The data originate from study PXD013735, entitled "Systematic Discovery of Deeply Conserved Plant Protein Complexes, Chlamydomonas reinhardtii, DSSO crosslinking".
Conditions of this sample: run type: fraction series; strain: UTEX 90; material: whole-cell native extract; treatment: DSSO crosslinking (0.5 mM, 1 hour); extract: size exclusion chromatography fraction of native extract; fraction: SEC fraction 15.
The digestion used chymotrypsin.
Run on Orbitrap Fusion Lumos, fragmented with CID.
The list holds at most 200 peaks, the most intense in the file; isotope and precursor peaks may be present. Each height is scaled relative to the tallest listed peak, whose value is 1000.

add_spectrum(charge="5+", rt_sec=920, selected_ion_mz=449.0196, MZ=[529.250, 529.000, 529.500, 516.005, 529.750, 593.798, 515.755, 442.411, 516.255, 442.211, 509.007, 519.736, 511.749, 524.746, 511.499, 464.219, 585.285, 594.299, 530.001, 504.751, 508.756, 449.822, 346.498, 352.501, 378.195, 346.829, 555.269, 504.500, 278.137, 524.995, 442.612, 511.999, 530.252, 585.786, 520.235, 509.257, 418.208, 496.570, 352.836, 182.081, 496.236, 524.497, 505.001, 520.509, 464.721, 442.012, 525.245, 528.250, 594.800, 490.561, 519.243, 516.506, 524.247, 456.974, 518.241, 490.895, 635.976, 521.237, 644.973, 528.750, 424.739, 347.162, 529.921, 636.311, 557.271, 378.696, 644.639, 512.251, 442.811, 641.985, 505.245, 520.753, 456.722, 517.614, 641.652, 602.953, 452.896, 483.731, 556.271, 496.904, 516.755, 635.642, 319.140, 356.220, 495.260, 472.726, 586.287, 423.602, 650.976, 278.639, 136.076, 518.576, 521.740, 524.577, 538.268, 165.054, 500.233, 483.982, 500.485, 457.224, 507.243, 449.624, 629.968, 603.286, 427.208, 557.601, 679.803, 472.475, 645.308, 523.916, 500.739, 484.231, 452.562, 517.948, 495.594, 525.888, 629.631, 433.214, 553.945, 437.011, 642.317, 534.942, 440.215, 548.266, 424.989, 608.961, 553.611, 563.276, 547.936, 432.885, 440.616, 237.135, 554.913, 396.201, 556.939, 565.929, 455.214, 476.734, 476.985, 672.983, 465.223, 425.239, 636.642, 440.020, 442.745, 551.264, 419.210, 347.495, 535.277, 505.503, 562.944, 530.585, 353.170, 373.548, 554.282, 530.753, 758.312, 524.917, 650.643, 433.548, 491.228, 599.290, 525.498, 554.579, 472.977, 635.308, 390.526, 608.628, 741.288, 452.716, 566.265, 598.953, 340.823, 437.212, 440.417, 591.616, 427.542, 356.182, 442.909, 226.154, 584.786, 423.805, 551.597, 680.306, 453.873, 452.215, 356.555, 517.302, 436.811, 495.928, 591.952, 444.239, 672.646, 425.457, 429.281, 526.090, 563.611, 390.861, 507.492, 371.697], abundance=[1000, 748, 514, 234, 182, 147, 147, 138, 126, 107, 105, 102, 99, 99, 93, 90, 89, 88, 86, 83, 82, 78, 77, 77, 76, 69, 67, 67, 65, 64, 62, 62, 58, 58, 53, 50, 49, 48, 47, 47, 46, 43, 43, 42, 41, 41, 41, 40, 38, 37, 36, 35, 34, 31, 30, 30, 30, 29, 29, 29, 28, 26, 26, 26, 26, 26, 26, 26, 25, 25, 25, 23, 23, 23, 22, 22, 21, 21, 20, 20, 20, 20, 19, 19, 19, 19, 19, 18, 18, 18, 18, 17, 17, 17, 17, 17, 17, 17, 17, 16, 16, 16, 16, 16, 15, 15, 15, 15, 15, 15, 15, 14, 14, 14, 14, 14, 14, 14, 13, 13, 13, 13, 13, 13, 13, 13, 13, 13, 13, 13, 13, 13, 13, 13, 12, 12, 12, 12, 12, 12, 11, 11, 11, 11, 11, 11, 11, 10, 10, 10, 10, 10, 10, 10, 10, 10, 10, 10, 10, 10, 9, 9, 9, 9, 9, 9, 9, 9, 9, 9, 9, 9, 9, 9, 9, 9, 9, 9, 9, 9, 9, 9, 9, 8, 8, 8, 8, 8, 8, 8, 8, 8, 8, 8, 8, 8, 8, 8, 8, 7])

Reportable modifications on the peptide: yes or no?
Yes, the peptide is modified: carbamidomethylation on C5.

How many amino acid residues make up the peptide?
Length: 19 residues.

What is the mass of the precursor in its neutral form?
Neutral mass: 2240.062 Da; formula: (m/z − 1.00728) × 5.

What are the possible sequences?
KPENC(+57.02)EKTAKQGDTVHVHY
Assignment confidence: 99%

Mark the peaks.
y1 182.081
y2 319.140
y3 418.208
y4 555.269
y4^2+ 278.137
y6^2+ 378.195
y8^2+ 464.219
y9^2+ 528.250
y9^3+ 352.501
y12^3+ 452.562
y13^3+ 495.260
y14^3+ 538.268
y15^3+ 591.616
y16^3+ 629.631
y17^3+ 672.646
b2 226.154
b6 758.312
b10^2+ 593.798
b10^3+ 396.201
b13^3+ 496.236
b14^3+ 529.921
b15^3+ 562.944
b16^3+ 608.628
b17^3+ 641.652
y8-18^2+ 455.214
y9-18^2+ 519.243
y9-17^2+ 519.736
b4-17 452.215
b6-17 741.288
b10-17^2+ 585.285
int(KTAK) 429.281
Imm-Y 136.076
y4^2+ M+1 278.639
y9^3+ M+1 352.836
y9^3+ M+2 353.170
y6^2+ M+1 378.696
y3 M+1 419.210
y12^3+ M+1 452.896
y8^2+ M+1 464.721
y8^2+ M+2 465.223
y13^3+ M+1 495.594
y13^3+ M+2 495.928
b13^3+ M+1 496.570
b13^3+ M+2 496.904
y9-17^2+ M+1 520.235
y9^2+ M+1 528.750
y4 M+1 556.271
b15^3+ M+1 563.276
b15^3+ M+2 563.611
b10-17^2+ M+1 585.786
b10-17^2+ M+2 586.287
y15^3+ M+1 591.952
b10^2+ M+1 594.299
b10^2+ M+2 594.800
b16^3+ M+1 608.961
y16^3+ M+1 629.968
b17^3+ M+1 641.985
b17^3+ M+2 642.317
y17^3+ M+1 672.983

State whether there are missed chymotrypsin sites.
None present.

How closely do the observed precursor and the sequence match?
Since the calculated m/z is 449.0202, the error works out to -1.2 ppm.